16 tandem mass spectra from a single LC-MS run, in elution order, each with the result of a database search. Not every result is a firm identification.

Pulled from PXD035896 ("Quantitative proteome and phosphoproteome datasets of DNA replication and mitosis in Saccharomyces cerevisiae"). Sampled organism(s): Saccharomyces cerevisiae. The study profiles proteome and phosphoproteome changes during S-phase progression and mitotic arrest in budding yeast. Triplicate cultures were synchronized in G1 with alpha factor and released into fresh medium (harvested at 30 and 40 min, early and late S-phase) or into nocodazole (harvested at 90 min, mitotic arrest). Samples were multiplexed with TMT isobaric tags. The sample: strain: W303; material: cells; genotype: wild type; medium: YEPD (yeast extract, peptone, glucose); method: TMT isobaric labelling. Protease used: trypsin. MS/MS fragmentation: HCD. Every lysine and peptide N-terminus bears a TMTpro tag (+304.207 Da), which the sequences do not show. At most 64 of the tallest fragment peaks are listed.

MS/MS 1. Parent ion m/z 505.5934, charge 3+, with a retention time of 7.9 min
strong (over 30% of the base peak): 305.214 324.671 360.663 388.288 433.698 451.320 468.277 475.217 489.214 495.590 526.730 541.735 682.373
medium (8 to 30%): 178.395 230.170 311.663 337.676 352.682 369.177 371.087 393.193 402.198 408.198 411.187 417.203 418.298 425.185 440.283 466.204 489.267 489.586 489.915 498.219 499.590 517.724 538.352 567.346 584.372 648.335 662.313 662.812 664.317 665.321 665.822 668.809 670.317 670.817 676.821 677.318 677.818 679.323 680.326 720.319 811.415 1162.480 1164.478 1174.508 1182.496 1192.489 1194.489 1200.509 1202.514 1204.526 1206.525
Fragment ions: nothing assigned
Best candidate: unknown

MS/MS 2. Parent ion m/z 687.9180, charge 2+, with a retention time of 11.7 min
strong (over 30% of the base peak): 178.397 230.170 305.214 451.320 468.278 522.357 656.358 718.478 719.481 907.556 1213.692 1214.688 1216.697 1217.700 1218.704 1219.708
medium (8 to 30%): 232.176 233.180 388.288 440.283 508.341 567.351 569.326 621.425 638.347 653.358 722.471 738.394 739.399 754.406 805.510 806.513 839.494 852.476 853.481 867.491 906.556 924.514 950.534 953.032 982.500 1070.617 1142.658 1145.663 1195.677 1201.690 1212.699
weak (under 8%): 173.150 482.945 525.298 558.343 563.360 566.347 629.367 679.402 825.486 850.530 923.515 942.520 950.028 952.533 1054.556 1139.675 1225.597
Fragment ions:
- 451.320: y1 +K
- 522.357: y2 +A
- 621.425: y3 +V
- 718.478: y4 +P
- 805.510: y5 +S
- 906.556: y6 +T
- 468.278: b1 +Y
- 569.326: b2 +T
- 656.358: b3 +S
- 852.476: b5 +PV
- 923.515: b6 +A
- 638.347: b3-H2O
- 440.283: a1
- 305.214: whole tag
- 719.481: y4 isotope
- 806.513: y5 isotope
- 853.481: b5 isotope
- 907.556: y6 isotope
- 924.514: b6 isotope
Best candidate: YTSPVAK isolated at M+1 (confidence 99%)
Chemical formula: C51[13C]14H106N10[15N]4O17; Share of listed intensity explained: 35%; Bonds covered: 6 of 6; Residues the ladder does not order: none

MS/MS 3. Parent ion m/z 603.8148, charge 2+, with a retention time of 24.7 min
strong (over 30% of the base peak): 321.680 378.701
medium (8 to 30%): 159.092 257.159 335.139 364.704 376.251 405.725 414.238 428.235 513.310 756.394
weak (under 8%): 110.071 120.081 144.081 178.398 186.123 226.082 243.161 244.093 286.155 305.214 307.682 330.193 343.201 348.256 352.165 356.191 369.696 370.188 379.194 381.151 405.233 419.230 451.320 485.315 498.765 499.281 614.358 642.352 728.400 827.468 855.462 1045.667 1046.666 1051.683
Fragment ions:
- 352.165: y2 +WF
- 376.251: b1 +A
- 513.310: b2 +H
- 642.352: b3 +E
- 756.394: b4 +N
- 378.701: b4++
- 855.462: b5 +V
- 428.235: b5++
- 369.696: b4-H2O++
- 370.188: b4-NH3++
- 419.230: b5-H2O++
- 348.256: a1
- 485.315: a2
- 614.358: a3
- 728.400: a4
- 827.468: a5
- 226.082: internal EN-H2O
- 244.093: internal EN
- 286.155: internal VW
- 381.151: internal HEN
- 110.071: H immonium
- 120.081: F immonium
- 159.092: W immonium
- 305.214: whole tag
Best candidate: AHENVWF (confidence 90%)
Chemical formula: C51[13C]7H80N12[15N]2O14; Share of listed intensity explained: 58%; Bonds covered: 5 of 6; Termini: one end was not made by the enzyme; Residues the ladder does not order: W6-F7

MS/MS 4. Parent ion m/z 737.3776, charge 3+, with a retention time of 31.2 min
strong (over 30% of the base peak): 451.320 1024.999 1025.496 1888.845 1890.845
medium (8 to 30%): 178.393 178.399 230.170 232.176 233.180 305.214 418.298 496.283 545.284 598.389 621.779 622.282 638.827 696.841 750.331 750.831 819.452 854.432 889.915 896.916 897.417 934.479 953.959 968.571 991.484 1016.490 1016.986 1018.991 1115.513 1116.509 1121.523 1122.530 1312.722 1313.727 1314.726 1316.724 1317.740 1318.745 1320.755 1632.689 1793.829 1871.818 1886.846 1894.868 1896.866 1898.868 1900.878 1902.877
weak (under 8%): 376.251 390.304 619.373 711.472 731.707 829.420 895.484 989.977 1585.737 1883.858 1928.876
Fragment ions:
- 451.320: y1 +K
- 598.389: y2 +F
- 711.472: y3 +I
- 968.571: y5 +EQ
- 638.827: y8++ +NGD(+21.98)
- 896.916: y14++
- 418.298: b1 +L
- 619.373: b4 +GGS
- 819.452: b6 +AE
- 934.479: b7 +D
- 390.304: a1
- 731.707: p-NH3+++
- 305.214: whole tag
- 897.417: y14++ isotope
Best candidate: LGGSAEDNGDEQIFK plus a sodium ion in place of a proton (+21.982 Da), site not determined (confidence 90%)

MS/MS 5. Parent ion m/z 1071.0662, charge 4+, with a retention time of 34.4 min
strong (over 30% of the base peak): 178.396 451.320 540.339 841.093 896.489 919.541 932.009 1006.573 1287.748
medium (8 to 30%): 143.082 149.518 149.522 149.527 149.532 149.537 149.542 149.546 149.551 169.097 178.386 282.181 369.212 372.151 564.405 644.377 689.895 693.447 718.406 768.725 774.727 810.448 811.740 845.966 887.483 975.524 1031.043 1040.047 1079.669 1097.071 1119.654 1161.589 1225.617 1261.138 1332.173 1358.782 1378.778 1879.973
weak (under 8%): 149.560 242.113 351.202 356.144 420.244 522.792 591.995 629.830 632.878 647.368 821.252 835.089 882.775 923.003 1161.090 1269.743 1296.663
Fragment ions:
- 451.320: y1 +K
- 564.405: y2 +I
- 693.447: y3 +E
- 919.541: y5 +PE
- 1006.573: y6 +S
- 1119.654: y7 +L
- 1287.748: y9 +PA
- 644.377: y9++
- 1358.782: y10 +A
- 420.244: b1 +D
- 647.368: b3 +VQ
- 1079.669: b4 +K
- 540.339: b4++
- 1378.778: b7 +PSD
- 689.895: b7++
- 718.406: b8++ +G
- 810.448: b10++ +PS
- 845.966: b11++ +A
- 896.489: b12++ +T
- 932.009: b13++ +A
- 975.524: b14++ +S
- 1040.047: b15++ +E
- 1097.071: b16++ +N
- 1161.589: b17++ +E
- 1225.617: b18++ +Q
- 1261.138: b19++ +A
- 1296.663: b20++ +A
- 1332.173: b21++ +A
- 1269.743: y9-H2O
- 887.483: b12-H2O++
- 923.003: b13-H2O++
- 1031.043: b15-H2O++
- 143.082: internal AA
- 169.097: internal AP
- 242.113: internal GPS
- 282.181: internal PAL
- 356.144: internal PEE
- 369.212: internal PALS
- 372.151: internal NEQ
Best candidate: DVQKPSDGPSATASENEQAAASTAAPALSPEEIK isolated at M+1 (confidence 99%)
Chemical formula: C164[13C]21H302N42[15N]6O66; Share of listed intensity explained: 70%; Bonds covered: 25 of 33; Residues the ladder does not order: V2-Q3, P5-D7, P9-S10, S22-A24, P26-A27, P30-E31

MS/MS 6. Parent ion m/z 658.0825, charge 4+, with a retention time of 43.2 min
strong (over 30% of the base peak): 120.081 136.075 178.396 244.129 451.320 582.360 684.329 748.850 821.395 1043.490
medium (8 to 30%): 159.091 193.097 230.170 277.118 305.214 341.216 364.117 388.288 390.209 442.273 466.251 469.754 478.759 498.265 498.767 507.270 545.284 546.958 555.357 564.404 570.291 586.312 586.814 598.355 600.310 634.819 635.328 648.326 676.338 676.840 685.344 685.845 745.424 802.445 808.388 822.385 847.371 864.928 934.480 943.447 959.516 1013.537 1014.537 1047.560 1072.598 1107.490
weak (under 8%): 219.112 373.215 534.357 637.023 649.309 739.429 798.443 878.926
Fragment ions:
- 451.320: y1 +K
- 582.360: y2 +M
- 745.424: y3 +Y
- 373.215: y3++
- 802.445: y4 +G
- 808.388: y10++
- 442.273: b1 +H
- 555.357: b2 +L
- 798.443: b4 +QD
- 478.759: b6++ +GT
- 1013.537: b7 +G
- 507.270: b7++
- 600.310: b8++ +W
- 469.754: b6-H2O++
- 498.265: b7-H2O++
- 634.819: b9-H2O++
- 685.344: b10-H2O++
- 277.118: internal FE
- 120.081: F immonium
- 136.075: Y immonium
- 159.091: W immonium
- 305.214: whole tag
- 498.767: b7-H2O++ isotope
- 685.845: b10-H2O++ isotope
- 1014.537: b7 isotope
Best candidate: HLQDGTGWSTFEYGYMK isolated at M+1 (confidence 99%)
Chemical formula: C108[13C]14H176N24[15N]4O34S; Share of listed intensity explained: 46%; Bonds covered: 10 of 16; Residues the ladder does not order: Q3-D4, G5-T6, S9-Y13

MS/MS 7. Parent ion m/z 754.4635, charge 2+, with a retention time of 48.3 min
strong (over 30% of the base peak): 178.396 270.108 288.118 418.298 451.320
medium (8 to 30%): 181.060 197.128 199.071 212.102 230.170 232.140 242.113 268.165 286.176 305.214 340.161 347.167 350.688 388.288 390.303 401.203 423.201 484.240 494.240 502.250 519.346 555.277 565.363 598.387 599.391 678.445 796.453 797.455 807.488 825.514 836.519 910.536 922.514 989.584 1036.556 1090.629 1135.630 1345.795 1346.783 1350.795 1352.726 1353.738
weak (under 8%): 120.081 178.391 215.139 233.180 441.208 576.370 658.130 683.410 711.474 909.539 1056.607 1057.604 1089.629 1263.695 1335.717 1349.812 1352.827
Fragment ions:
- 451.320: y1 +K
- 598.387: y2 +F
- 711.474: y3 +L
- 825.514: y4 +N
- 1089.629: y6 +TY
- 418.298: b1 +I
- 519.346: b2 +T
- 796.453: b4 +YN
- 909.539: b5 +L
- 1056.607: b6 +F
- 390.303: a1
- 120.081: F immonium
- 305.214: whole tag
- 599.391: y2 isotope
- 797.455: b4 isotope
- 910.536: b5 isotope
- 1057.604: b6 isotope
- 1090.629: y6 isotope
Best candidate: ITYNLFK isolated at M+1 (confidence 99%)
Chemical formula: C60[13C]14H117N11[15N]4O17; Share of listed intensity explained: 26%; Bonds covered: 6 of 6; Residues the ladder does not order: none

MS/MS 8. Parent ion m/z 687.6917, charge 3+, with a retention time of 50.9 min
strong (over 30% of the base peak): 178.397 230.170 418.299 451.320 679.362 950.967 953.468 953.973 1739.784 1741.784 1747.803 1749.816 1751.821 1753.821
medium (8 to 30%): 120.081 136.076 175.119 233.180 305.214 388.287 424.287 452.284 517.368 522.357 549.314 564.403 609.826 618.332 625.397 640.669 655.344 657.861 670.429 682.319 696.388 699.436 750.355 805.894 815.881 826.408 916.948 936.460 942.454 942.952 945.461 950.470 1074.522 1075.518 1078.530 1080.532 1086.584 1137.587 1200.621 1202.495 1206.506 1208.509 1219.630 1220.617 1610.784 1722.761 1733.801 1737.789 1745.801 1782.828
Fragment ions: nothing assigned
Best candidate: no reliable match

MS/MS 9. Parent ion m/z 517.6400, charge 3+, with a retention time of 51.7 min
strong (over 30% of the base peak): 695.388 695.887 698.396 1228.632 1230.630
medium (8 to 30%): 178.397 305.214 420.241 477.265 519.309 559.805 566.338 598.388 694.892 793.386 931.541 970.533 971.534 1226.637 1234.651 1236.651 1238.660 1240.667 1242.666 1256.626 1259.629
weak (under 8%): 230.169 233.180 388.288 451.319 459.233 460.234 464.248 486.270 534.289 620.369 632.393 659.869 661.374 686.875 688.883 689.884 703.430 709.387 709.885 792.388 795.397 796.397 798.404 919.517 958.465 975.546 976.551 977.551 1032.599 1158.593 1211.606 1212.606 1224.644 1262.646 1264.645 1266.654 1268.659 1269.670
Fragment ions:
- 451.319: y1 +K
- 598.388: y2 +F
- 919.517: y5 +ALD(+21.98)
- 1032.599: y6 +I
- 566.338: y7++ +V
- 420.241: b1 +D
- 519.309: b2 +V
- 632.393: b3 +I
- 703.430: b4 +A
- 305.214: whole tag
Best candidate: DVIALDFK, carrying a sodium ion in place of a proton (+21.982 Da) at an undetermined site (confidence 40%)

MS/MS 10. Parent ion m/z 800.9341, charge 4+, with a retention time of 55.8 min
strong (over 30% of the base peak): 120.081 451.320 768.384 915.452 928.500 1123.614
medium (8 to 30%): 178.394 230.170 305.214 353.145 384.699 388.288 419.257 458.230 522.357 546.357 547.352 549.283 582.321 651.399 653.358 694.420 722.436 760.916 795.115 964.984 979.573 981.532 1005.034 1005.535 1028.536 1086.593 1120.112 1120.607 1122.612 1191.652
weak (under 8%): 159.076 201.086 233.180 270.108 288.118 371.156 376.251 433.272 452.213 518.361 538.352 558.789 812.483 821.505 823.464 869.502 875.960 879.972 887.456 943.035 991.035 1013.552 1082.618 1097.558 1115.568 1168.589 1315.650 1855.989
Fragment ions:
- 451.320: y1 +K
- 522.357: y2 +A
- 651.399: y3 +E
- 722.436: y4 +A
- 821.505: y5 +V
- 979.573: y7 +GT
- 1191.652: y9 +PD
- 812.483: y10++ +K
- 869.502: y11++ +N
- 943.035: y12++ +F
- 1086.593: y15++ +SAE
- 419.257: b1 +N
- 582.321: b2 +Y
- 653.358: b3 +A
- 768.384: b4 +D
- 915.452: b5 +F
- 1028.536: b6 +I
- 1115.568: b7 +S
- 1315.650: b9 +AE
- 1005.034: b12++ +FNK
- 1097.558: b7-H2O
- 1168.589: b8-H2O
- 887.456: a5
- 159.076: internal SA
- 201.086: internal AE
- 270.108: internal PDG
- 288.118: internal SAE
- 371.156: internal PDGT
- 547.352: internal NK
- 694.420: internal FNK
- 823.464: internal EFNK
- 120.081: F immonium
- 305.214: whole tag
- 1005.535: b12++ isotope
Best candidate: NYADFISAEFNKPDGTVAEAK isolated at M+1 (confidence 99%)
Chemical formula: C126[13C]21H226N28[15N]6O44; Share of listed intensity explained: 62%; Bonds covered: 17 of 20; Residues the ladder does not order: A8-E9, P13-D14, G15-T16

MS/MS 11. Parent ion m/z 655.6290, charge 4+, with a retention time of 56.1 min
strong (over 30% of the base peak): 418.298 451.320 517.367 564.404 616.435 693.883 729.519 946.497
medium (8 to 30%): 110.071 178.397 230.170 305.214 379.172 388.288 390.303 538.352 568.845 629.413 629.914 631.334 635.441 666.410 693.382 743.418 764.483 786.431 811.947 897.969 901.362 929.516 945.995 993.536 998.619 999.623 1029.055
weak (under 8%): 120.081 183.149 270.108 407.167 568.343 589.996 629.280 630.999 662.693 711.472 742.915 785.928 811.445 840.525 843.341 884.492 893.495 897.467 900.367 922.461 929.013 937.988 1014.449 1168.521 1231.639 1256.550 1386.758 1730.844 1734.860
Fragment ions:
- 451.320: y1 +K
- 564.404: y2 +I
- 635.441: y3 +A
- 764.483: y4 +E
- 693.382: y10++
- 742.915: y11++ +V
- 811.445: y12++ +H
- 897.467: y14++ +GD
- 945.995: y15++ +P
- 630.999: y15+++
- 418.298: b1 +I
- 517.367: b2 +V
- 616.435: b3 +V
- 729.519: b4 +L
- 998.619: b7 +PGD
- 568.343: b8++ +H
- 785.928: b12++
- 993.536: y16-H2O++
- 390.303: a1
- 270.108: internal PGD
- 407.167: internal PGDH
- 110.071: H immonium
- 305.214: whole tag
- 568.845: b8++ isotope
- 897.969: y14++ isotope
Best candidate: IVVLPGDHVGQEITAEAIK and a sodium ion in place of a proton (+21.982 Da), position not fixed by the fragments (confidence 90%)

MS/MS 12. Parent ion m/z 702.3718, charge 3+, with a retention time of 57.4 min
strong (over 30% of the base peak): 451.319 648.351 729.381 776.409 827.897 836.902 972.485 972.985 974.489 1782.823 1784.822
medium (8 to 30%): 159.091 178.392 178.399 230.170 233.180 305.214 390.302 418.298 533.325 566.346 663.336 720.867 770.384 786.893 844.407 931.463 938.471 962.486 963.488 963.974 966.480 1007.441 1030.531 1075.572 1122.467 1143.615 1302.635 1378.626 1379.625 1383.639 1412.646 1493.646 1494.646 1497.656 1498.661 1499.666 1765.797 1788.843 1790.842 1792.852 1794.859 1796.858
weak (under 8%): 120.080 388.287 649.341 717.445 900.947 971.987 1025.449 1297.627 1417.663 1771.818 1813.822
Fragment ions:
- 451.319: y1 +K
- 566.346: y2 +D
- 931.463: y5 +E(+21.98)VD
- 1030.531: y6 +V
- 1143.615: y7 +L
- 729.381: y9++ +QW
- 786.893: y10++ +D
- 844.407: y11++ +D
- 418.298: b1 +L
- 533.325: b2 +D
- 648.351: b3 +D
- 776.409: b4 +Q
- 962.486: b5 +W
- 1075.572: b6 +L
- 720.867: y9-NH3++
- 390.302: a1
- 159.091: W immonium
- 305.214: whole tag
- 963.488: b5 isotope
Best candidate: LDDQWLVEVDDK with a sodium ion in place of a proton (+21.982 Da); the site is not settled (confidence 90%)

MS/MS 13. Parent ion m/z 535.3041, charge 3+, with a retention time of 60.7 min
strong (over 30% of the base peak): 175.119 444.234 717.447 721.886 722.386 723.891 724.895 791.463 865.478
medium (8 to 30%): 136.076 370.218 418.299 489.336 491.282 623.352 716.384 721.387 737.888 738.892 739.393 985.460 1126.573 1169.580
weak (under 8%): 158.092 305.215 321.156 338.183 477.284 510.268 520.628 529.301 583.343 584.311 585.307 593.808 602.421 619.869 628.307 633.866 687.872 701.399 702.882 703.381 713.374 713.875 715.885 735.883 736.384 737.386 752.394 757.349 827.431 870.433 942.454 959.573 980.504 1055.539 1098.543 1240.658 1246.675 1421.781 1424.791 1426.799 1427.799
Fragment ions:
- 175.119: y1 +R
- 338.183: y2 +Y
- 510.268: y4 +AT
- 623.352: y5 +I
- 444.234: y7++ +LE(+21.98)
- 593.808: y10++ +ALD
- 418.299: b1 +L
- 489.336: b2 +A
- 602.421: b3 +L
- 717.447: b4 +D
- 158.092: y1-NH3
- 321.156: y2-NH3
- 757.349: y6-NH3
- 870.433: y7-NH3
- 985.460: y8-NH3
- 1098.543: y9-NH3
- 1169.580: y10-NH3
- 529.301: p-H2O+++
- 136.076: Y immonium
- 305.215: whole tag
Best candidate: LALDLEIATYR with a sodium ion in place of a proton (+21.982 Da); the site is not settled (confidence 75%) or LALDIEIATYR plus a sodium ion in place of a proton (+21.982 Da), site not determined (confidence 10%)
I/L variants: identical fragment masses.

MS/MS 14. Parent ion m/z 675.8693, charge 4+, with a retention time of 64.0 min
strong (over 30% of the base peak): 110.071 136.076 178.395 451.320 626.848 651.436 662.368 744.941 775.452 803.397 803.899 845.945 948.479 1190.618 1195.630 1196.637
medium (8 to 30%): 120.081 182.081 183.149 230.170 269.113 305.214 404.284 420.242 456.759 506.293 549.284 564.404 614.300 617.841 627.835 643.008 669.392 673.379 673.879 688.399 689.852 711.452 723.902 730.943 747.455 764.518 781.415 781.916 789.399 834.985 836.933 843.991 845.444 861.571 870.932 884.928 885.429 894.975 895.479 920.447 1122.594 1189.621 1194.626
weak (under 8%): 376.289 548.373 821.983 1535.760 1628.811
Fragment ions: nothing assigned
Best candidate: no peptide assigned

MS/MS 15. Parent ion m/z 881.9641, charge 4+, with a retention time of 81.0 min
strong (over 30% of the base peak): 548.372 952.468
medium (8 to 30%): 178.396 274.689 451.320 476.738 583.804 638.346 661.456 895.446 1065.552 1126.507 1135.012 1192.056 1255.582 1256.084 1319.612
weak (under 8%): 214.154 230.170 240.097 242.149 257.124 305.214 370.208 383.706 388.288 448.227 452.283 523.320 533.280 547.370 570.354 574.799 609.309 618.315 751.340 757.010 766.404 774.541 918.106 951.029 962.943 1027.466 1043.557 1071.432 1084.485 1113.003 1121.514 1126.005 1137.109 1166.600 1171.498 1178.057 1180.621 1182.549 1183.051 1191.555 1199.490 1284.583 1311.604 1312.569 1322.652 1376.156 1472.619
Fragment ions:
- 451.320: y1 +K
- 548.372: y2 +P
- 274.689: y2++
- 661.456: y3 +L
- 774.541: y4 +L
- 1043.557: y15++
- 452.283: b1 +F
- 523.320: b2 +A
- 638.346: b3 +D
- 766.404: b4 +Q
- 895.446: b5 +E
- 952.468: b6 +G
- 1065.552: b7 +L
- 1166.600: b8 +T
- 1322.652: b10-H2O
- 214.154: internal IQ-CO
- 242.149: internal IQ
- 257.124: internal QQ
- 370.208: internal IQQ
- 305.214: whole tag
Best candidate: FADQEGLTSSVGEYNENTIQQLLLPK and a sodium ion in place of a proton (+21.982 Da), position not fixed by the fragments (confidence 90%)

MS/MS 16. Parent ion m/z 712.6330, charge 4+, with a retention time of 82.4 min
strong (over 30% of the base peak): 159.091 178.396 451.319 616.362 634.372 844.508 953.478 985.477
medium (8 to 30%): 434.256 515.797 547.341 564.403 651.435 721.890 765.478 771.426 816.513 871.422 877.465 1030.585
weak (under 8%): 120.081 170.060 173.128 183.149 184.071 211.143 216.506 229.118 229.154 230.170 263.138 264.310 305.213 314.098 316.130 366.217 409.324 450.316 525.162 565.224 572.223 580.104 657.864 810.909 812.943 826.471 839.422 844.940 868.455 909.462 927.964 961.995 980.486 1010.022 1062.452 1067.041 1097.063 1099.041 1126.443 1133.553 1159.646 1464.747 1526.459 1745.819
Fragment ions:
- 451.319: y1 +K
- 564.403: y2 +I
- 651.435: y3 +S
- 765.478: y4 +N
- 657.864: y9++
- 721.890: y10++ +Q
- 771.426: y11++ +V
- 844.940: y12++ +M(+15.99)
- 909.462: y13++ +E
- 434.256: b1 +E
- 547.341: b2 +L
- 634.372: b3 +S
- 844.508: b5 +PL
- 1030.585: b6 +W
- 812.943: y12-CH4SO++
- 877.465: y13-CH4SO++
- 616.362: b3-H2O
- 816.513: a5
- 183.149: internal PL-CO
- 211.143: internal PL
- 229.118: internal ID
- 316.130: internal WE
- 159.091: W immonium
- 305.213: whole tag
Best candidate: ELSPLWEM(+15.99)VQEGIDLNSIK, carrying a sodium ion in place of a proton (+21.982 Da) at an undetermined site (confidence 90%)